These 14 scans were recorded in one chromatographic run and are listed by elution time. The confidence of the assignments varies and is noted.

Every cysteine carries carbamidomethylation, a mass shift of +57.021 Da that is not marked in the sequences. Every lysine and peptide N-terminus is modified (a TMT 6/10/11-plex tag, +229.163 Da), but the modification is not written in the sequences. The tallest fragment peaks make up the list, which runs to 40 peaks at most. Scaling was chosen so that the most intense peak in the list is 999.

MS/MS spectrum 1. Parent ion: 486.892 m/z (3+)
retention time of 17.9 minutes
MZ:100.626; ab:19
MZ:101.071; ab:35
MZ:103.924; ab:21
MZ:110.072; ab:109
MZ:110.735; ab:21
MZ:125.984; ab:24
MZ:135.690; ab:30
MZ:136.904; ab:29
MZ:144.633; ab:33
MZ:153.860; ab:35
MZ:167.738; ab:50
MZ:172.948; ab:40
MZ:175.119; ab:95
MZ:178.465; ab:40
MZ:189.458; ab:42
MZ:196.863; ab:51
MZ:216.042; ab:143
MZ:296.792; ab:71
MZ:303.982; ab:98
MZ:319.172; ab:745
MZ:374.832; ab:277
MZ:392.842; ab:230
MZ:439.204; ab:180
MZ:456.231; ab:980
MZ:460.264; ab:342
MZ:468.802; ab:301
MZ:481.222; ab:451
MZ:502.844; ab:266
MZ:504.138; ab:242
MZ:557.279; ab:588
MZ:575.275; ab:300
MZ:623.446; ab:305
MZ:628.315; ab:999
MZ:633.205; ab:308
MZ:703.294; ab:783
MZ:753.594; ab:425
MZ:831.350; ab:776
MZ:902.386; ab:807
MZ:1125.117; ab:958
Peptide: TEY(+79.97)QATHGSR
Confidence in the match: 0.99
Also possible: -
Explained intensity: 59%
Source protein: Band 4.1-like protein 4B (EPB41L4B, Q9H329)
Peaks accounted for: imm. Q (101.071), imm. H (110.072), y1 (175.119), imm. Y(ph) (216.042), y3 (319.172), y4-17 (439.204), y4 (456.231), b2 (460.264), y5 (557.279), y6 (628.315), b3 (703.294), b4 (831.350), b5 (902.386)

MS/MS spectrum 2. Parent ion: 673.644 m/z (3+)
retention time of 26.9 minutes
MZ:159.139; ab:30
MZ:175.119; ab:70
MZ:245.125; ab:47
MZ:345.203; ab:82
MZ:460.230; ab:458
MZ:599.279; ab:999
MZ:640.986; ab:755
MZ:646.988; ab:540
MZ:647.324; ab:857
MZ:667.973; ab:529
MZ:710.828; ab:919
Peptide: DDGY(+79.97)STKDSYSSR
Confidence in the match: 0.85
Also possible: -
Explained intensity: 73%
Peaks accounted for: y1 (175.119), y2-17 (245.125), b1 (345.203), b2 (460.230), y5 (599.279), precursor-98^3+ (640.986), precursor-17^3+ (667.973), b8^2+ (710.828)

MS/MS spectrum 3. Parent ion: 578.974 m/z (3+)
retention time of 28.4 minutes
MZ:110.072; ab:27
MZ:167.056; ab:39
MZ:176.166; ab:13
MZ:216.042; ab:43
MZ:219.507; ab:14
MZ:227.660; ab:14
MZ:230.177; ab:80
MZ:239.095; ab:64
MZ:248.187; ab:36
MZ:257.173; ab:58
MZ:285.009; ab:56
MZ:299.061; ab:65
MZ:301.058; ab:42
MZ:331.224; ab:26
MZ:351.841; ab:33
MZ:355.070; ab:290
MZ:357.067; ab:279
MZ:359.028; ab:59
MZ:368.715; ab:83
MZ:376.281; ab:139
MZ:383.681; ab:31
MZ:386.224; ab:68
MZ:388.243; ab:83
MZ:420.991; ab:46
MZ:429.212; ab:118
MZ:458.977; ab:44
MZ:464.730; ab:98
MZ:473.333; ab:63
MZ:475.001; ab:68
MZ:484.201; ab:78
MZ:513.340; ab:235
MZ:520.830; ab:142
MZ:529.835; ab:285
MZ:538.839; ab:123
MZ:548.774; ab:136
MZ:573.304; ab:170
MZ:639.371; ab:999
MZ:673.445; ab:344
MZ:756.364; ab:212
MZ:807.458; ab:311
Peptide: TGPPGPAATY(+79.97)HK
Confidence in the match: 0.98
Also possible: -
Explained intensity: 52%
Source protein: Frizzled-5 (FZD5, Q13467)
Peaks accounted for: imm. H (110.072), imm. Y(ph) (216.042), y2^2+ (257.173), b1 (331.224), y1 (376.281), b2 (388.243), y4^2+ (429.212), y5^2+ (464.730), y2 (513.340), y7^2+ (548.774), precursor-17^3+ (573.304), b5 (639.371), y3 (756.364), b7 (807.458)

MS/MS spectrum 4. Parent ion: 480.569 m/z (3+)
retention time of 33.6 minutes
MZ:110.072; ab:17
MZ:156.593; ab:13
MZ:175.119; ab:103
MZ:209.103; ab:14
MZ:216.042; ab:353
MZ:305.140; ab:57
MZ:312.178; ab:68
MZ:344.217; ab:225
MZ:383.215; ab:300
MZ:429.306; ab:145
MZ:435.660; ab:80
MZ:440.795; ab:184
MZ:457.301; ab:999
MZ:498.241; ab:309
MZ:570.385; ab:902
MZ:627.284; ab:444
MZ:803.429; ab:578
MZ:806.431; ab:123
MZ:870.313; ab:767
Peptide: NLLY(+79.97)EDAHR
Confidence in the match: 0.99
Also possible: -
Explained intensity: 84%
Source protein: Rho guanine nucleotide exchange factor 10-like protein (ARHGEF10L, Q9HCE6)
Peaks accounted for: imm. H (110.072), y2^2+ (156.593), y1 (175.119), int. AH (209.103), imm. Y(ph) (216.042), y5-18^2+ (305.140), y2 (312.178), b1 (344.217), y3 (383.215), a2 (429.306), y6^2+ (435.660), b2 (457.301), y4 (498.241), b3 (570.385), y5 (627.284), y6 (870.313)

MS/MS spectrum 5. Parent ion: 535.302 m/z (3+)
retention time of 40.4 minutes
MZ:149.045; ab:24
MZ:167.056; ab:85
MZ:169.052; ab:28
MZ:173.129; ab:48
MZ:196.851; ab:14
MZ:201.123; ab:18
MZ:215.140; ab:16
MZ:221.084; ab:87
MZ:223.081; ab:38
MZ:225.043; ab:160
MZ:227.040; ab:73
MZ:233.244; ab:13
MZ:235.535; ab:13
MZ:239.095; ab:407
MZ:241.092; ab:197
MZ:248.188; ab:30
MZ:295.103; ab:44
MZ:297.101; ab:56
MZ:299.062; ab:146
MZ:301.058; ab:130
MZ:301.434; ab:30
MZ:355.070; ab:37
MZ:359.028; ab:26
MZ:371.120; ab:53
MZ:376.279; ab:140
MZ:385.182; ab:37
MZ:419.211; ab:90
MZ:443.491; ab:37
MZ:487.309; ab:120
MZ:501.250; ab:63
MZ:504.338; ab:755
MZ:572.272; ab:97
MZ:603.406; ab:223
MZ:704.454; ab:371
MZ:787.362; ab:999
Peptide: VY(+79.97)SQITVQK
Confidence in the match: 0.99
Also possible: -
Explained intensity: 59%
Source protein: Epidermal growth factor receptor kinase substrate 8 (EPS8, Q12929)
Peaks accounted for: int. TV-28 (173.129), int. TV (201.123), int. IT (215.140), y1 (376.279), y2-17 (487.309), y2 (504.338), b2 (572.272), y3 (603.406), y4 (704.454), b4 (787.362)

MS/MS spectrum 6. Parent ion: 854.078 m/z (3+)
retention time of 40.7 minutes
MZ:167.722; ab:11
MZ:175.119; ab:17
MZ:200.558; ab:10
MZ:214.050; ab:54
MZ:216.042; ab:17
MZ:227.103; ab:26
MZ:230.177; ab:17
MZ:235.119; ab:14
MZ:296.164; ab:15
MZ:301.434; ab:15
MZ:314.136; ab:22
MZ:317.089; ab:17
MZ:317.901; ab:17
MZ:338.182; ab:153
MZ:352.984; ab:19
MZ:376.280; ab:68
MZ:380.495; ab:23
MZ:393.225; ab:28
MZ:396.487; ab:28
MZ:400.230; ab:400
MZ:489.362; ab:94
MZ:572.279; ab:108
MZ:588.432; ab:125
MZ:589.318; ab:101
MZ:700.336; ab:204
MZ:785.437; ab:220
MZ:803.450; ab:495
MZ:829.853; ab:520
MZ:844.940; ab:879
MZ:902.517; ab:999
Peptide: SGQSLTVPESTY(+79.97)TSIQGDPQR
Confidence in the match: 0.75
Also possible: SGQSLTVPESTYTS(+79.97)IQGDPQR (confidence 0.05)
The peaks do not settle the modification site.
Peaks accounted for (first sequence): y1 (175.119), imm. Y(ph) (216.042), int. PE (227.103), int. PES (314.136), y3 (400.230), y5 (572.279), b4 (589.318), y6 (700.336), b6-18 (785.437), b6 (803.450), y14^2+ (829.853), b7 (902.517)

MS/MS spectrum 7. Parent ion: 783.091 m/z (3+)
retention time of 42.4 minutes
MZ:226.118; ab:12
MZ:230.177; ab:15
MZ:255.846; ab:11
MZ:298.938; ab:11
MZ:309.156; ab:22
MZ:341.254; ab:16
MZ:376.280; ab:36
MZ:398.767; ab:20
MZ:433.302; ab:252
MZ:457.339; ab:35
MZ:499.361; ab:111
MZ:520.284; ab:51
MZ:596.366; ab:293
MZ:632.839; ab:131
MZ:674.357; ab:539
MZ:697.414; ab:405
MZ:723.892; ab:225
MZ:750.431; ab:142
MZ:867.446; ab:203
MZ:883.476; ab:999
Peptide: LRPLSY(+79.97)PQTVGETYGK
Confidence in the match: 0.98
Also possible: -
Explained intensity: 97%
Source protein: Isoform B of Ras-related C3 botulinum toxin substrate 1 (RAC1, P63000-2)
Peaks accounted for: int. PQ (226.118), y1 (376.280), b5^2+ (398.767), y2 (433.302), b2 (499.361), b6^2+ (520.284), y3 (596.366), b8^2+ (632.839), b9-18^2+ (674.357), y4 (697.414), b10-18^2+ (723.892), precursor-98^3+ (750.431), b13-18^2+ (867.446), y6 (883.476)

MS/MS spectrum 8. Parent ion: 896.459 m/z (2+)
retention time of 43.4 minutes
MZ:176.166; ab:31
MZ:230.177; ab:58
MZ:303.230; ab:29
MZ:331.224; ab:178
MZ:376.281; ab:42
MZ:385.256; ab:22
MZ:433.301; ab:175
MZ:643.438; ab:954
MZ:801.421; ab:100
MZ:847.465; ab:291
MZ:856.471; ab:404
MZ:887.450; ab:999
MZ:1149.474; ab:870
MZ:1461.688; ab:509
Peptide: TPYEAY(+79.97)DPIGK
Confidence in the match: 0.50
Also possible: TPY(+79.97)EAYDPIGK (confidence 0.40)
The peaks do not settle the modification site.
Source protein: Kin of IRRE-like protein 1 (KIRREL1, Q96J84)
Peaks accounted for (first sequence): a1 (303.230), b1 (331.224), y1 (376.281), y2 (433.301), y4 (643.438), precursor-98^2+ (847.465), precursor-18^2+ (887.450), b7 (1149.474), y10 (1461.688)

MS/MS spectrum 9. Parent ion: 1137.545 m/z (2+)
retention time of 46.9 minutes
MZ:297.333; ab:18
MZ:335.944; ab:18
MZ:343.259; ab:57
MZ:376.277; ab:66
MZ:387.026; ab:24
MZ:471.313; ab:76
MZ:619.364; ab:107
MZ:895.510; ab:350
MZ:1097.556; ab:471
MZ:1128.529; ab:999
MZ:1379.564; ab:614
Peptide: IQNTGDY(+79.97)YDLYGGEK
Confidence in the match: 0.55
Also possible: IQNTGDYY(+79.97)DLYGGEK (confidence 0.35)
The peaks do not settle the modification site.
Source protein: Tyrosine-protein phosphatase non-receptor type 11 (PTPN11, Q06124)
Peaks accounted for (first sequence): b1 (343.259), y1 (376.277), b2 (471.313), y4 (619.364), y6 (895.510), precursor-18^2+ (1128.529), b9 (1379.564)

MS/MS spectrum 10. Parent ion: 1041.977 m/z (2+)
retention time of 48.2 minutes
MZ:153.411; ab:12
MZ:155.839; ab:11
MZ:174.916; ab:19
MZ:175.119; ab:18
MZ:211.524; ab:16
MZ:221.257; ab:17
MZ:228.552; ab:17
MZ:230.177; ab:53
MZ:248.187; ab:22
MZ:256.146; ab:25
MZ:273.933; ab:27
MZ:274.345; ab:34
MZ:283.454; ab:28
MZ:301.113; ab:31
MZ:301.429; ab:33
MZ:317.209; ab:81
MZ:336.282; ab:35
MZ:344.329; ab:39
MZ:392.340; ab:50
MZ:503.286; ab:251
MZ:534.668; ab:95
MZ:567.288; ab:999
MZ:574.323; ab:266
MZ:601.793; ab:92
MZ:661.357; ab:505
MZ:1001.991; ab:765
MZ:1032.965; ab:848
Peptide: SWASPVY(+79.97)TEADGTFSR
Confidence in the match: 0.80
Also possible: SWASPVYT(+79.97)EADGTFSR (confidence 0.05)
The peaks do not settle the modification site.
Source protein: Isoform 3 of LIM domain only protein 7 (LMO7, Q8WWI1-3)
Peaks accounted for (first sequence): y1 (175.119), b1 (317.209), b2 (503.286), y5 (567.288), b3 (574.323), b4 (661.357), precursor-18^2+ (1032.965)

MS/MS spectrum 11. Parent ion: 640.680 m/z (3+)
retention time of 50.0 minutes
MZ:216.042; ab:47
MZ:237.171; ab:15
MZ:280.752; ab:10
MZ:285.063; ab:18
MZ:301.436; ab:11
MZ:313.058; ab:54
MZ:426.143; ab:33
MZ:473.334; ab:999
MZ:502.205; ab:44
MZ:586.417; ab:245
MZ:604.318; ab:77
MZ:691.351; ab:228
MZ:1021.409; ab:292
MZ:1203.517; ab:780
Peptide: ASSESSY(+79.97)LSILPK
Confidence in the match: 0.85
Also possible: -
Explained intensity: 94%
Source protein: Pleckstrin homology-like domain family B member 2 (PHLDB2, Q86SQ0)
Peaks accounted for: imm. Y(ph) (216.042), y2^2+ (237.171), y2 (473.334), y3 (586.417), b4 (604.318), b5 (691.351), b7 (1021.409), b9-18 (1203.517)

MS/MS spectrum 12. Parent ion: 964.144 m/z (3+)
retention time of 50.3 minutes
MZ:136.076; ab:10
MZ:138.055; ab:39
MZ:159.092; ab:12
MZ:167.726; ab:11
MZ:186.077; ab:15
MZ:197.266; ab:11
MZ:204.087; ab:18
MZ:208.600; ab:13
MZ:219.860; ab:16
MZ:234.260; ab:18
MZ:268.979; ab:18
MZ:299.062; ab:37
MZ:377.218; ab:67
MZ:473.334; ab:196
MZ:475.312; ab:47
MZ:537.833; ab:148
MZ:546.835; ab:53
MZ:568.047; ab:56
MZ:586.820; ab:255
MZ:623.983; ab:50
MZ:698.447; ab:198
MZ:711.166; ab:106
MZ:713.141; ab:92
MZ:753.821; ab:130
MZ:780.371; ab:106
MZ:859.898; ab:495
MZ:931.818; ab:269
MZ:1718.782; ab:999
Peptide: MESMNRPY(+79.97)TSLVPPLS(+79.97)PQPK
Confidence in the match: 0.55
Also possible: -
Peaks accounted for: imm. Y (136.076), y2 (473.334), y8-98^2+ (537.833), y8^2+ (586.820), y4 (698.447), b10^2+ (753.821), b12^2+ (859.898), b12 (1718.782)

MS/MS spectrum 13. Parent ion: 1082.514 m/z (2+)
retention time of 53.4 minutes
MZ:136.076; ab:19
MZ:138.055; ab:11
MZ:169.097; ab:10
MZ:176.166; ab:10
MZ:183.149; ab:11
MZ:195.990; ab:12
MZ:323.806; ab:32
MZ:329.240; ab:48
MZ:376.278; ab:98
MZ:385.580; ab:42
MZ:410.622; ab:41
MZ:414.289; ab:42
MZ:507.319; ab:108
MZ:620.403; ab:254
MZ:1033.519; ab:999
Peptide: VENCPDELY(+79.97)DIMK
Confidence in the match: 0.90
Also possible: -
Explained intensity: 88%
Source protein: Tyrosine-protein kinase Lyn (LYN, P07948)
Peaks accounted for: imm. Y (136.076), b1 (329.240), y1 (376.278), y2 (507.319), y3 (620.403), precursor-98^2+ (1033.519)

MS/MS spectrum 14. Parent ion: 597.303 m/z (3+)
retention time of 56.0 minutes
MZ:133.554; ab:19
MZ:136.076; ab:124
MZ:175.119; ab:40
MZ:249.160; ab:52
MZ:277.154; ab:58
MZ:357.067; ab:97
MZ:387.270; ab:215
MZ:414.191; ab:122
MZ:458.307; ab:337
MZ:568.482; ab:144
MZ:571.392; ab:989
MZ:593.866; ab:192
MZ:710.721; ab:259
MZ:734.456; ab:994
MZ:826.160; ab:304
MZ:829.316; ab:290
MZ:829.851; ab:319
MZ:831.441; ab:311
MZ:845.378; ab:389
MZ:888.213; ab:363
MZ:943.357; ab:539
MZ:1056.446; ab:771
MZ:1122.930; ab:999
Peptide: TS(+79.97)SEDNLYLAVLR
Confidence in the match: 0.40
Also possible: TSS(+79.97)EDNLYLAVLR (confidence 0.30); T(+79.97)SSEDNLYLAVLR (confidence 0.25)
The peaks do not settle the modification site.
Source protein: Isoform 4 of Plectin (PLEC, Q15149-4)
Peaks accounted for (first sequence): imm. Y (136.076), y1 (175.119), int. LY-28 (249.160), int. LY (277.154), y3 (387.270), y4 (458.307), y5 (571.392), y6 (734.456), b5 (829.316), b6-98 (845.378), b6 (943.357), b7 (1056.446)

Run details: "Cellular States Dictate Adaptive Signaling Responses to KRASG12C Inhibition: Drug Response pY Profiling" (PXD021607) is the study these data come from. Source organism: Homo sapiens. Cells lysed in denaturing buffer, reduced/alkylated, trypsin digested, desalted; anti-phosphotyrosine (pY-1000) immunoprecipitation, TMT labelling, IMAC enrichment; nanoLC-MS/MS on Q Exactive HF-X with TMT quantification. Experimental condition: material: KRAS G12C lung cancer cell lines; genotype: KRAS G12C; extract: phosphotyrosine peptide enrichment (anti-pY-1000 and IMAC). Cleavage enzyme: trypsin.